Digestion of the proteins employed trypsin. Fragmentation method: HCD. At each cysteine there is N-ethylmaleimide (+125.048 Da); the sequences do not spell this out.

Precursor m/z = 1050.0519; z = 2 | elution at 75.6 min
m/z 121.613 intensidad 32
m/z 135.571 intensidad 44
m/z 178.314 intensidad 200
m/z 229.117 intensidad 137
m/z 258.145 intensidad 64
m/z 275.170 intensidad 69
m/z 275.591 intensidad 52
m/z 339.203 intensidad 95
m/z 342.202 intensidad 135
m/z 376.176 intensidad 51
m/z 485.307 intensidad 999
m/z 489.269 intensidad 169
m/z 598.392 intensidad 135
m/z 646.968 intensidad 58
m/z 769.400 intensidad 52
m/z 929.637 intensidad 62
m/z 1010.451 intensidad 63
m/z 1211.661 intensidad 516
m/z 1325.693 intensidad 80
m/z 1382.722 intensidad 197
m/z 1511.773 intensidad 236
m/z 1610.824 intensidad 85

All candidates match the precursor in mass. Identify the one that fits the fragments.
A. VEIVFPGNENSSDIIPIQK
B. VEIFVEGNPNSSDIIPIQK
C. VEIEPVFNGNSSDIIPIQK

The peptide is VEIFVEGNPNSSDIIPIQK (B).

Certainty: 99%
Explained peaks:
275.170 y2 +QK
485.307 y4 +PI
598.392 y5 +I
1211.661 y11
1325.693 y12 +N
1382.722 y13 +G
1511.773 y14 +E
1610.824 y15 +V
229.117 b2 +VE
342.202 b3 +I
489.269 b4 +F
258.145 y2-17
339.203 internal PIQ